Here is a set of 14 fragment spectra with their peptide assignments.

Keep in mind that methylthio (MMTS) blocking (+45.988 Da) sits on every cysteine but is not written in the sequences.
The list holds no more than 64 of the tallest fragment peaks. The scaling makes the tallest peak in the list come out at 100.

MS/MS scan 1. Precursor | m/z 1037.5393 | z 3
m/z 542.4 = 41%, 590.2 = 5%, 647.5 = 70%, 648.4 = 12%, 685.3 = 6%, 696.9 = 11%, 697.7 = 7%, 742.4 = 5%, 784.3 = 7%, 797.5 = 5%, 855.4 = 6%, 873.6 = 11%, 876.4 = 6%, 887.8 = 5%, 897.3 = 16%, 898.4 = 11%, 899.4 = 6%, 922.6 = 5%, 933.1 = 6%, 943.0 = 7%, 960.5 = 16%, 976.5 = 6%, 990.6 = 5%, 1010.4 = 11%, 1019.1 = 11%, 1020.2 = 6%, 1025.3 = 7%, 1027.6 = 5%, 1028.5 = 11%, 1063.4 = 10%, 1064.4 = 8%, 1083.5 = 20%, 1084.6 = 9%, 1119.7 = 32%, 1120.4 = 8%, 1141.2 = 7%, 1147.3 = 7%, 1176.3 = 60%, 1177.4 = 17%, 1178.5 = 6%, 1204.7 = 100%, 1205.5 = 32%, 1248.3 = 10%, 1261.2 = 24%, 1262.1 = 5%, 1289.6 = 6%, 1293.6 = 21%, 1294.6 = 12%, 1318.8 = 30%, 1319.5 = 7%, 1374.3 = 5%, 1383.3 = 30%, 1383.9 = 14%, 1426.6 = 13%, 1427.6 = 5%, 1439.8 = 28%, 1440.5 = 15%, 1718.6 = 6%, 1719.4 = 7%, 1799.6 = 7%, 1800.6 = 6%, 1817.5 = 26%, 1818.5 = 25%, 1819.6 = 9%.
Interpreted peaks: y10 (1083.5), y10++ (542.4), y12 +PL (1293.6), y12++ (647.5), y13++ +V (696.9), y17++ (933.1), y18++ +D (990.6), y21++ +LEE (1176.3), y21+++ (784.3), y22++ +G (1204.7), y24++ +DL (1318.8), y25++ +E (1383.3), y25+++ (922.6), y26++ +I (1439.8), y26+++ (960.5), b5 (590.2), b15 (1718.6), b16 +V (1817.5), b19++ +PLP (1063.4), b20++ +N (1120.4), y25-H2O++ (1374.3), b16-H2O (1799.6), y23++ or b23-H2O++ (1261.2), y10 M+1 (1084.6), y12 M+1 (1294.6), b15 M+1 (1719.4), b16-H2O M+1 (1800.6), b16 M+1 (1818.5)
Candidate: TMIEDLGLEEDDEEVVPLPNVNSAILKK
Confidence: 0.90
Formula: C135H224N32O49S
Mass error: +7.1 ppm

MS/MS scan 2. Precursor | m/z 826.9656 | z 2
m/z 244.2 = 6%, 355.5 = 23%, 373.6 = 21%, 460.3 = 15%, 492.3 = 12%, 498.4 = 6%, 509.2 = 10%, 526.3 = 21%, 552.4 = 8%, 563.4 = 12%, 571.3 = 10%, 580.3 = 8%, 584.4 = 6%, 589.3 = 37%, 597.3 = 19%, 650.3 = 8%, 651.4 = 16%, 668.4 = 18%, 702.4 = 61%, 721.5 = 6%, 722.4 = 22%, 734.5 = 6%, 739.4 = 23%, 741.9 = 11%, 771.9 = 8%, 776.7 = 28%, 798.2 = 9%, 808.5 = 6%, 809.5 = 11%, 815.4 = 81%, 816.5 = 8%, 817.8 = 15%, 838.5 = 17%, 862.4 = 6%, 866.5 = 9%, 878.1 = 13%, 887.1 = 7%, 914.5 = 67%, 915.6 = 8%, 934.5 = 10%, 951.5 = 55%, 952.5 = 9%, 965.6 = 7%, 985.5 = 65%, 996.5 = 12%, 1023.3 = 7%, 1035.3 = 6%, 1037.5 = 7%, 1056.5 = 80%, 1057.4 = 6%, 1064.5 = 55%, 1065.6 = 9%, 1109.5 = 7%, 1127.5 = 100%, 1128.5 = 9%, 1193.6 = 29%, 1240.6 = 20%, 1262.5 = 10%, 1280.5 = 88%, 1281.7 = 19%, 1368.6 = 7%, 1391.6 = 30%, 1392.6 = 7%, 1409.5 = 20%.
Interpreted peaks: y2 +PK (244.2), y4 +SE (460.3), y5 +E (589.3), y6 +L (702.4), y7 +L (815.4), y8 +V (914.5), y9 +A (985.5), y10 +A (1056.5), y11 +A (1127.5), y12 +L (1240.6), y13 +Q (1368.6), y14++ +N (741.9), b5 (526.3), b6 +A (597.3), b7 +A (668.4), b8 +A (739.4), b9 +V (838.5), b10 +L (951.5), b11 +L (1064.5), b12 +E (1193.6), b13 +S (1280.5), b14 +E (1409.5), y5-H2O (571.3), y11-H2O (1109.5), b5-NH3 (509.2), b6-NH3 (580.3), b7-H2O (650.3), b7-NH3 (651.4), b8-H2O (721.5), b8-NH3 (722.4), b10-NH3 (934.5), b13-H2O (1262.5), b14-H2O (1391.6), a5 (498.4), prec-H2O++ (817.8), y7 M+1 (816.5), y8 M+1 (915.6), b10 M+1 (952.5), y10 M+1 (1057.4), b11 M+1 (1065.6), y11 M+1 (1128.5), b13 M+1 (1281.7)
Candidate: GINQLAAAVLLESEPK
Confidence: 0.99
Formula: C73H125N19O24
Mass error: +1.3 ppm

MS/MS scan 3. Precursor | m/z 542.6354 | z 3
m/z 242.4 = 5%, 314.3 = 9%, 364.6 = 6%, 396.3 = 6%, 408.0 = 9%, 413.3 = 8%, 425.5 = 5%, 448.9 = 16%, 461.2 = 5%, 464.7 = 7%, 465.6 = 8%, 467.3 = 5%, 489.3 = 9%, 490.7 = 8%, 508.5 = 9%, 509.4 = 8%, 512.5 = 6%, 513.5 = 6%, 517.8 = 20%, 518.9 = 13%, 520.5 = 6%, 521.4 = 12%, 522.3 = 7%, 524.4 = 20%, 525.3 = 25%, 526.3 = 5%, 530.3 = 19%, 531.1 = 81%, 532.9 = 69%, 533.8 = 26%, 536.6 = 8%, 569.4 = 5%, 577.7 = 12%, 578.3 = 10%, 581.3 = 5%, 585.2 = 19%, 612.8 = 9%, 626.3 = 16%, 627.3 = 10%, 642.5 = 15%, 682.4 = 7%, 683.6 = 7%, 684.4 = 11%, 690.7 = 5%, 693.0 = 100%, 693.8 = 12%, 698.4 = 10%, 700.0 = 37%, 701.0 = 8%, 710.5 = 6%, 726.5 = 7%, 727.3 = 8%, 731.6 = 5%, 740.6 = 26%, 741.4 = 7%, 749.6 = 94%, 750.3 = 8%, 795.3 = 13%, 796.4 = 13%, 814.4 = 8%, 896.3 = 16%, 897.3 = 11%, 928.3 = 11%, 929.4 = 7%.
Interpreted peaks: y4 (489.3), y5 +H (626.3), y6 +T (727.3), y7 +S (814.4), y7++ (408.0), y8 +N (928.3), y8++ (464.7), y9++ +I (521.4), y10++ +I (577.7), y11++ +E (642.5), y12++ +T (693.0), y13++ +L (749.6), b5 (585.2), b6 +I (698.4), b13++ or y13-H2O++ (740.6), y8 M+1 (929.4)
Candidate: KLTEIINSTHENVK
Confidence: 0.99
Formula: C70H120N20O24
Mass error: +3.6 ppm

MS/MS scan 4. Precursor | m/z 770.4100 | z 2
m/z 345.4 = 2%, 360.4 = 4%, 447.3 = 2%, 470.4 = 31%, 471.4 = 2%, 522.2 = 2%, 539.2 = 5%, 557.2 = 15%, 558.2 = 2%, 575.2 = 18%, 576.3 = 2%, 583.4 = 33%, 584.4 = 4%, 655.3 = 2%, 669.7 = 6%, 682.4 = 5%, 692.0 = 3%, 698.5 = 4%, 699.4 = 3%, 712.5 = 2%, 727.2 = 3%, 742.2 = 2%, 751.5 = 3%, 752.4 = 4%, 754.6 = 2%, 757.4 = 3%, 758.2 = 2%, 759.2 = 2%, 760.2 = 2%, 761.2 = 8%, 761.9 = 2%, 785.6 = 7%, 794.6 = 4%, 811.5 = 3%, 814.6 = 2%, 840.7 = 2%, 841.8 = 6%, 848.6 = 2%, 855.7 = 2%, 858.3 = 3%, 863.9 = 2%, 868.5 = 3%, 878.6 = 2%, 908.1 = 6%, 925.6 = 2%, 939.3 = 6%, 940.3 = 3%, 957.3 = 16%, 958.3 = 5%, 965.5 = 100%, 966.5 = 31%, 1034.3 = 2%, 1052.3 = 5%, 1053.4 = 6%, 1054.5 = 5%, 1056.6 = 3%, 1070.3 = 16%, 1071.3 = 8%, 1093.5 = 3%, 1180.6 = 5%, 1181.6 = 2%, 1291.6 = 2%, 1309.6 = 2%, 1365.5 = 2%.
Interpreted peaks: y4 (470.4), y5 +L (583.4), y6 +V (682.4), y7 +W (868.5), y8 +P (965.5), y9 +Q (1093.5), y10 +S (1180.6), y11 +E (1309.6), b5 (575.2), b7 +PW (858.3), b8 +V (957.3), b9 +L (1070.3), b12 +PVV (1365.5), y11-H2O (1291.6), b5-H2O (557.2), b8-H2O (939.3), b9-H2O (1052.3), b9-NH3 (1053.4), y4 M+1 (471.4), b5 M+1 (576.3), y5 M+1 (584.4), b8 M+1 (958.3), y8 M+1 (966.5), b9 M+1 (1071.3), y10 M+1 (1181.6)
Candidate: TEESQPWVLPVVR
Confidence: 0.99
Formula: C70H110N18O21
Mass error: -2.5 ppm

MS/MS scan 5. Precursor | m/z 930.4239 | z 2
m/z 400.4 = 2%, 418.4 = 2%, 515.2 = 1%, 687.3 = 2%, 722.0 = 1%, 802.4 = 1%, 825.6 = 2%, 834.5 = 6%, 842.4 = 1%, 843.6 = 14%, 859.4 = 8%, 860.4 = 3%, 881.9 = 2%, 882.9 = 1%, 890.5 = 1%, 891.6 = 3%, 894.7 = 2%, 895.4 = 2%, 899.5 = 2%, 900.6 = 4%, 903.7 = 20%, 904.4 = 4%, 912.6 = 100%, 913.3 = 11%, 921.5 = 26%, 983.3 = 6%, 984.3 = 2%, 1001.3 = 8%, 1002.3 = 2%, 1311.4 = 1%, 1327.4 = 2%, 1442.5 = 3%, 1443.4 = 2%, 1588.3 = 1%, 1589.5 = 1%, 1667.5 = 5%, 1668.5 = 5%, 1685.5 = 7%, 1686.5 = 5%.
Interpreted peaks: y9 (1001.3), b7 (859.4), b13 (1442.5), y9-H2O (983.3), b7-NH3 (842.4), b15-H2O (1667.5), b15++ or y15-H2O++ (843.6), prec-H2O++ (921.5), b7 M+1 (860.4), y9 M+1 (1002.3), b13 M+1 (1443.4)
Candidate: RPYNRGDGQPGEDQDR
Confidence: 0.90
Formula: C74H114N28O29
Mass error: +1.4 ppm

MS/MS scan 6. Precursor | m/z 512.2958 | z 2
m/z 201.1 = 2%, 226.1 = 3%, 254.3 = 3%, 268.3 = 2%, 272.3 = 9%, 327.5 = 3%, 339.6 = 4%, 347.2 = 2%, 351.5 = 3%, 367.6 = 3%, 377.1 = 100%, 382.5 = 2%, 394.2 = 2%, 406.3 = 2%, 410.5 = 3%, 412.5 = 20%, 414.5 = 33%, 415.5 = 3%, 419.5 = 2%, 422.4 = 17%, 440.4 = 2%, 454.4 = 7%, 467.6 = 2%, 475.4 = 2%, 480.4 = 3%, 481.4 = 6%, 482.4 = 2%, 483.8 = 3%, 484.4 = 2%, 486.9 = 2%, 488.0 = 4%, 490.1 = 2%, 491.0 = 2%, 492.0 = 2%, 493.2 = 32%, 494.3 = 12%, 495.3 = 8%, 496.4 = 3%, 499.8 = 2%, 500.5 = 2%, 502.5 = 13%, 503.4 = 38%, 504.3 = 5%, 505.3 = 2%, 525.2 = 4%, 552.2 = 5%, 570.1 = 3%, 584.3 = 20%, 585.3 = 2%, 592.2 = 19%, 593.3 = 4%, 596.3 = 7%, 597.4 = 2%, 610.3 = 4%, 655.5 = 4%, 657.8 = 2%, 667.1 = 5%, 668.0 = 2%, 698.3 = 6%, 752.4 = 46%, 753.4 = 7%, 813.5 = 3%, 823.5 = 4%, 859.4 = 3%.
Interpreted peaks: y4 (414.5), y6 +AV (584.3), y7 +A (655.5), y8 +P (752.4), y8++ (377.1), y9 +A (823.5), y9++ (412.5), b2 +EA (201.1), b3 +A (272.3), b7 (610.3), b6-H2O (493.2), b7-H2O (592.2), b10-H2O (859.4), prec-H2O++ (503.4), y4 M+1 (415.5), b6-H2O M+1 (494.3), y6 M+1 (585.3), b7-H2O M+1 (593.3), y8 M+1 (753.4)
Candidate: EAAPAAVPAVK
Confidence: 0.99
Formula: C46H78N12O14
Mass error: +1.0 ppm

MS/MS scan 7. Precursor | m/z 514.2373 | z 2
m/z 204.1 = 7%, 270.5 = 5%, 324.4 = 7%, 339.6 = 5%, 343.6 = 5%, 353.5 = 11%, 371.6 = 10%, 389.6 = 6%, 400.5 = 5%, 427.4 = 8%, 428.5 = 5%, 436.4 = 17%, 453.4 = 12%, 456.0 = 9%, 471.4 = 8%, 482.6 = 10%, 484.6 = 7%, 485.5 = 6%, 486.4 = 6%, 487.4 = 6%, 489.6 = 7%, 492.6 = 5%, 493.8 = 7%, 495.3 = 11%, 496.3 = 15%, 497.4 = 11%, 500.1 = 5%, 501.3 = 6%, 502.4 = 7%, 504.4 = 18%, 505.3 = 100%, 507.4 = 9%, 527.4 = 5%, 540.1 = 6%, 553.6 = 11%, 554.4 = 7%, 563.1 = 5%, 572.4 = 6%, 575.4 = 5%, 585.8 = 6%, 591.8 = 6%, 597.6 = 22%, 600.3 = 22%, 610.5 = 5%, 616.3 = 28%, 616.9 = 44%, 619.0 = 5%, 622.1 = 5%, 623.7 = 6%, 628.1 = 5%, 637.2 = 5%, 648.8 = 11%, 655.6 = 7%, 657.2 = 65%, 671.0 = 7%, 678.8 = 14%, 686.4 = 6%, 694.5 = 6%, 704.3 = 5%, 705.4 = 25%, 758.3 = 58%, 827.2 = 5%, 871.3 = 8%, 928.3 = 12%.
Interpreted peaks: y4 (600.3), y5 +G (657.2), y6 +T (758.3), y7 +L (871.3), y7++ (436.4), y8 +G (928.3), b6 (575.4), b7 +E (704.3), b7-H2O (686.4), prec-H2O++ (505.3)
Candidate: VGLTGFECR
Confidence: 0.99
Formula: C43H70N12O13S2
Mass error: -2.6 ppm

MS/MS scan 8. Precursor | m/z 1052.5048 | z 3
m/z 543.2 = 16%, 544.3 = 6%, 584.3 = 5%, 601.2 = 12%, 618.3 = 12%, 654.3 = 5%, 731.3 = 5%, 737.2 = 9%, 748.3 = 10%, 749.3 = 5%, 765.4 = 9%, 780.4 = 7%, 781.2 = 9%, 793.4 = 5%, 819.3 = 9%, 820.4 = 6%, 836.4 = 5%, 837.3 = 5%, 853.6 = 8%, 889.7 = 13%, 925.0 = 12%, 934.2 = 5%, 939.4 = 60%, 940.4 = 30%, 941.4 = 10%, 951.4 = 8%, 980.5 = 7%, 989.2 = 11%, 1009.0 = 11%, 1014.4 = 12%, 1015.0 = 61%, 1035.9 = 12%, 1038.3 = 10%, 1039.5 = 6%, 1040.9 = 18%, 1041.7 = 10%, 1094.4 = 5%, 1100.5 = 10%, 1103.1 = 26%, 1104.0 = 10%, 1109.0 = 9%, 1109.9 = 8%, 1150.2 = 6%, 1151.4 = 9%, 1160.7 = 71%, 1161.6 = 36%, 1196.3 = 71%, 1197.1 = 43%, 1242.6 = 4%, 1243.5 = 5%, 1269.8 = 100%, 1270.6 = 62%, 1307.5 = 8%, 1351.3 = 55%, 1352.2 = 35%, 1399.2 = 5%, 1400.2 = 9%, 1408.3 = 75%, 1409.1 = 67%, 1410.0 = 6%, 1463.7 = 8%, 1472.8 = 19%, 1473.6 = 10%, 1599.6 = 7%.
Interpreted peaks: y5 (543.2), y9 (939.4), y10 +V (1038.3), y14++ (737.2), y15++ +S (780.4), y17++ +AF (889.7), y18++ +A (925.0), y19++ +Q (989.2), y21++ +VE (1103.1), y22++ +D (1160.7), y23++ +A (1196.3), y24++ +F (1269.8), y25++ +Y (1351.3), y26++ +N (1408.3), b5 (618.3), b6 +F (765.4), b7 +A (836.4), b8 +D (951.4), b11 +VEQ (1307.5), b20++ (1109.0), b23++ +PGI (1242.6), y27-H2O++ (1463.7), b5-NH3 (601.2), b6-NH3 (748.3), b7-NH3 (819.3), b20-NH3++ or b20-H2O++ (1100.5), y11 or a10 (1151.4), y14 or y27++ (1472.8), y5 M+1 (544.3), b6-NH3 M+1 (749.3), y9 M+1 (940.4)
Candidate: NPENYFADVEQAAFSPSHLVPGIEPSPDK
Confidence: 0.99
Formula: C142H207N35O47
Mass error: +1.3 ppm

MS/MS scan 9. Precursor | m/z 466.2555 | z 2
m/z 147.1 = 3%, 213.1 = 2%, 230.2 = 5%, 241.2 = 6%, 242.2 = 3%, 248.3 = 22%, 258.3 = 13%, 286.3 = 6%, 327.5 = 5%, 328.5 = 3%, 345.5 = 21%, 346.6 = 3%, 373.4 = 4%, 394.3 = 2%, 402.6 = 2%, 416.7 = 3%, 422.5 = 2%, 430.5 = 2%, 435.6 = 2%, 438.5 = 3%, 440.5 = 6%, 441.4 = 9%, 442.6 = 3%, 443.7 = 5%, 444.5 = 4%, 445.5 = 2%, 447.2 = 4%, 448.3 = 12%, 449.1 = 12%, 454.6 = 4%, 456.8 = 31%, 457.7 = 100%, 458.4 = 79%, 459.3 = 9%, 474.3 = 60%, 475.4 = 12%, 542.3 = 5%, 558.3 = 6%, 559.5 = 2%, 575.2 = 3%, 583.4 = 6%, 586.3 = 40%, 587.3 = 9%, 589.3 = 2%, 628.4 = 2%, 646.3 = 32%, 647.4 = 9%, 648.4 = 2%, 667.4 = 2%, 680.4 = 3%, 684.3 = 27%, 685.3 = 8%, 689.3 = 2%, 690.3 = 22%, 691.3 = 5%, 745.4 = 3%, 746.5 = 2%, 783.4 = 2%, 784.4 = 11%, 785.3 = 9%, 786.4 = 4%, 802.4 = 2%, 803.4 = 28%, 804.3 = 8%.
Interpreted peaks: y1 +K (147.1), y2 +T (248.3), y4 +PE (474.3), y6 +TD (690.3), y7 +L (803.4), b4 (458.4), b6 +PE (684.3), prec-H2O++ (457.7), b4 M+1 (459.3), y4 M+1 (475.4), b6 M+1 (685.3), y6 M+1 (691.3), y7 M+1 (804.3)
Candidate: KLTDPETK
Confidence: 0.90
Formula: C40H70N10O15
Mass error: -6.2 ppm

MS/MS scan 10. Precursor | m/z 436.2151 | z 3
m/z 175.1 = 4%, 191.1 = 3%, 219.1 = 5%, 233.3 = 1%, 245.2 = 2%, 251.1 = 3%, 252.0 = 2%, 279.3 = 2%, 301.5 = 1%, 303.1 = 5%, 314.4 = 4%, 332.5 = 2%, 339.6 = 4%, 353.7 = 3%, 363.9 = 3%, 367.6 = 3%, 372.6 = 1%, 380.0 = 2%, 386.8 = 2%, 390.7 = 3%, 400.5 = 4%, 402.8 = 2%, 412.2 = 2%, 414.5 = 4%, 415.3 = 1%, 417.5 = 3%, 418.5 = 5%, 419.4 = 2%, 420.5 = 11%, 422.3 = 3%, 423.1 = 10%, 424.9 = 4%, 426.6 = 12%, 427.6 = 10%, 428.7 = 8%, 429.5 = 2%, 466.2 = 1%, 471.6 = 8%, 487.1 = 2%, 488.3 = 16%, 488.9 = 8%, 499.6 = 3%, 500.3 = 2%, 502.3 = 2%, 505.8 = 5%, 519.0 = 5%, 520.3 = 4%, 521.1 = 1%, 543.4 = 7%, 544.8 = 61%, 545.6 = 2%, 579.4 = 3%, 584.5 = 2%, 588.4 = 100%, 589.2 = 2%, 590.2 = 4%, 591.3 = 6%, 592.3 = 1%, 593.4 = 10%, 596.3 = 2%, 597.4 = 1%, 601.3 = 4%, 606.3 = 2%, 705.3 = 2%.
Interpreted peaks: y1 +R (175.1), y8++ (488.3), y9++ +L (544.8), y10++ +S (588.4), b2 +MS (219.1), a2 (191.1), y7-NH3++ or y7-H2O++ (423.1)
Candidate: MSLIEEDGEKR
Confidence: 0.99
Formula: C53H91N15O21S
Mass error: +0.0 ppm

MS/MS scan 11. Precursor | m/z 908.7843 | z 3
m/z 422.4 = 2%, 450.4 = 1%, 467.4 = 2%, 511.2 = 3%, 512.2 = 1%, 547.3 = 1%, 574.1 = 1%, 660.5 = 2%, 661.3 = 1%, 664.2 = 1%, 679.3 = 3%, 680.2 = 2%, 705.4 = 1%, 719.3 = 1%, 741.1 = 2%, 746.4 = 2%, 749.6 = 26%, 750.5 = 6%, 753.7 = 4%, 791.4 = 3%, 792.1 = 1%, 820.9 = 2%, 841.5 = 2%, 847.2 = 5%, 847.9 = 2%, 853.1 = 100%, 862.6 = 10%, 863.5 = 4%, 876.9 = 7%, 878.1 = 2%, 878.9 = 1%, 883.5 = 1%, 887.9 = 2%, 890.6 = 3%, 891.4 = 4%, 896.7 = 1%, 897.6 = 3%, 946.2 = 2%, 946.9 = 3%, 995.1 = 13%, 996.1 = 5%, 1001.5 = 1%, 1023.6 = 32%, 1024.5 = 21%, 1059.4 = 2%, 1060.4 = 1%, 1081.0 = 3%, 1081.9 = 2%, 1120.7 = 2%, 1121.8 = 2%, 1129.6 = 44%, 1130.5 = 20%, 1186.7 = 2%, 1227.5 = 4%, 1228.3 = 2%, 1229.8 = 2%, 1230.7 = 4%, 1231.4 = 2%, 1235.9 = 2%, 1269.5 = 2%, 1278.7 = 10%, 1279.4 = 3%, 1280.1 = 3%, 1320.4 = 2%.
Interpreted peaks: y12++ (749.6), y14++ +PE (862.6), y17++ +PPA (995.1), y18++ +G (1023.6), y20++ +PD (1129.6), y21++ +N (1186.7), y23++ +PS (1278.7), y23+++ (853.1), b7 (679.3), b13 (1227.5), b7 M+1 (680.2), b13 M+1 (1228.3)
Candidate: PAPSNPDGPPAPEPPRTELQELQMR
Confidence: 0.99
Formula: C117H186N34O39S
Mass error: -1.0 ppm

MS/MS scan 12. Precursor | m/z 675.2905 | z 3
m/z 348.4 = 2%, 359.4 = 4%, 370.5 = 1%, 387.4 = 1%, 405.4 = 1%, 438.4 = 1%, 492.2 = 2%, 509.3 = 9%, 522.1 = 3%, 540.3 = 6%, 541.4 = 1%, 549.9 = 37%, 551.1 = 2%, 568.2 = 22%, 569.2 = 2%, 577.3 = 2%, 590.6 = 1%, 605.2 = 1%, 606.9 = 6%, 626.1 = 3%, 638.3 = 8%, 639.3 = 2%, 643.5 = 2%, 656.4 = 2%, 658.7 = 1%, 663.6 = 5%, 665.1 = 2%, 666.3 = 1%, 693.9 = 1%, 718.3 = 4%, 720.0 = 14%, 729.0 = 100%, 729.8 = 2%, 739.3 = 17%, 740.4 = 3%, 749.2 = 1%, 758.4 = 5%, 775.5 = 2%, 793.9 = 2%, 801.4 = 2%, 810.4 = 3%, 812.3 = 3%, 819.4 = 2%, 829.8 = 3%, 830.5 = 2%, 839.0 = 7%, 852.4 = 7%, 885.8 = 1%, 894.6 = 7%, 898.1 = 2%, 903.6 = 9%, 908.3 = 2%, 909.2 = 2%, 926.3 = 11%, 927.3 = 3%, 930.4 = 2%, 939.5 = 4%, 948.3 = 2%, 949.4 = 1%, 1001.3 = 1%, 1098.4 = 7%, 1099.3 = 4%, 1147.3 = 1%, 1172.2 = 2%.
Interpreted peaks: y4 (509.3), y5 +E (638.3), y6 +T (739.3), y7 +L (852.4), y9 +PC (1098.4), y9++ (549.9), y10++ +N (606.9), y12++ +PF (729.0), y13++ +Y (810.4), y14++ +G (839.0), y15++ +E (903.6), b5 (568.2), b6 +P (665.1), b7 +F (812.3), b8 +N (926.3), b11++ +PCL (643.5), b13++ +TE (758.4), b14++ +A (793.9), b16++ +QY (939.5), y12-H2O++ (720.0), b5 M+1 (569.2), y5 M+1 (639.3), y6 M+1 (740.4), b8 M+1 (927.3), y9 M+1 (1099.3)
Candidate: SMEGYPFNPCLTEAQYK
Confidence: 0.99
Formula: C89H130N20O28S3
Mass error: -1.4 ppm

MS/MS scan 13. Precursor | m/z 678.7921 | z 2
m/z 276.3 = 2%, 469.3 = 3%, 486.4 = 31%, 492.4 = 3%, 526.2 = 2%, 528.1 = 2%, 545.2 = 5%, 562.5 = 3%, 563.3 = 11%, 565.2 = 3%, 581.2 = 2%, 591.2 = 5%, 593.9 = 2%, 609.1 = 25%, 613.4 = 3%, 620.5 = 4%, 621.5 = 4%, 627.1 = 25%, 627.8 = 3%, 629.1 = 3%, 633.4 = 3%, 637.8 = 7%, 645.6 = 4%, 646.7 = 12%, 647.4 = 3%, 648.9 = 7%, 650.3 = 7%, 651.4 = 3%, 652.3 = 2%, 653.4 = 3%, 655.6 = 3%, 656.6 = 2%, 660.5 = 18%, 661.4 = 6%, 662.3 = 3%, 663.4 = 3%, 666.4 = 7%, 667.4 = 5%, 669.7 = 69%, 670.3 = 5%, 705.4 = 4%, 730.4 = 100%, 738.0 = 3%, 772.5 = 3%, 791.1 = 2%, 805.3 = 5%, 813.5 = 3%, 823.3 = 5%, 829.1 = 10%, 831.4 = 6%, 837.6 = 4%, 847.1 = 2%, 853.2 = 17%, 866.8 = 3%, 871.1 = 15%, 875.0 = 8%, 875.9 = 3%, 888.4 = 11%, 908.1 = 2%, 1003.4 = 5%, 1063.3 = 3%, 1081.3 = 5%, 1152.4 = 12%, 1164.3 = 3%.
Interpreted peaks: y4 (486.4), y5 +F (633.4), y6 +P (730.4), y7 +T (831.4), y8 +G (888.4), y9 +D (1003.4), y10 +C (1152.4), b5 (526.2), b6 +T (627.1), b8 +PF (871.1), b10 +PI (1081.3), y7-H2O (813.5), b6-H2O (609.1), b8-H2O (853.2), b10-H2O (1063.3), b11-H2O (1164.3), prec-H2O++ (669.7)
Candidate: GM[+15.9949]CDGTPFPITR
Confidence: 0.99
Formula: C56H89N15O18S3
Mass error: +1.8 ppm

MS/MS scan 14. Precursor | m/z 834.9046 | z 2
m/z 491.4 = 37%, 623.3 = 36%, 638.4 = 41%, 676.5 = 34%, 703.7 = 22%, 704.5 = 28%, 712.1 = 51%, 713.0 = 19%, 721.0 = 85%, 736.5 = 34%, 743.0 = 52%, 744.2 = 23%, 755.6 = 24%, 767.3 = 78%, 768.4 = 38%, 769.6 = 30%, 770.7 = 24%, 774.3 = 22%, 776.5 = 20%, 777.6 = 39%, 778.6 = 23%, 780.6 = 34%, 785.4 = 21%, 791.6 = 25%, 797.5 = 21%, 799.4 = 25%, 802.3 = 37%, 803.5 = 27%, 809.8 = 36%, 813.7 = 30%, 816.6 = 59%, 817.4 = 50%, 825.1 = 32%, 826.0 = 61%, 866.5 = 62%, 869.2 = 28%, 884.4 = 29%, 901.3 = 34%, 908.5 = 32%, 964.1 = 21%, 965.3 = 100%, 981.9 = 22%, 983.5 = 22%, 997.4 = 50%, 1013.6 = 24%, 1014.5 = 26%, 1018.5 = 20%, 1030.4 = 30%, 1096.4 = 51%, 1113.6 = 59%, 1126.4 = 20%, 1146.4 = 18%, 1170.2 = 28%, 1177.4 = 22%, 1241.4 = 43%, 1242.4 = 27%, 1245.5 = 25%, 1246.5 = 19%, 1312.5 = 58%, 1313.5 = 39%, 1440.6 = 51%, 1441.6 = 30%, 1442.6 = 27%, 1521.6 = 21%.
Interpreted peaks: y5 (491.4), y6 +F (638.4), y7 +E (767.3), y8 +V (866.5), y9 +M (997.4), y10 +E (1126.4), y11 +D (1241.4), y12 +A (1312.5), y13 +Q (1440.6), y13++ (721.0), y14++ +I (777.6), b7 (802.3), b8 +V (901.3), b9 +E (1030.4), b10 +F (1177.4), b14 (1521.6), b7-NH3 (785.4), b8-NH3 (884.4), a7 (774.3), prec-H2O++ (825.1), y7 M+1 (768.4), y11 M+1 (1242.4), y12 M+1 (1313.5), y13 M+1 (1441.6)
Candidate: NIQADEMVEFSSGLK picked at isotope +1
Confidence: 0.90
Next best: LISMQMGGDLGEVYR, probability 0.05
Formula: C71H114N18O26S

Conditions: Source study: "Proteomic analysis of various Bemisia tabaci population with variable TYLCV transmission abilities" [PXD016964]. Material from Bemisia tabaci was analysed. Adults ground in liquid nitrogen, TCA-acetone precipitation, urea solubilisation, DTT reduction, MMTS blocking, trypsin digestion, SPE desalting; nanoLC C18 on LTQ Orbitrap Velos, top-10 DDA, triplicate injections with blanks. Proteins were subjected to digestion with trypsin. What were the spectra measured on? LTQ Orbitrap Velos. MS2 resolution: low (0.5 m/z tolerance).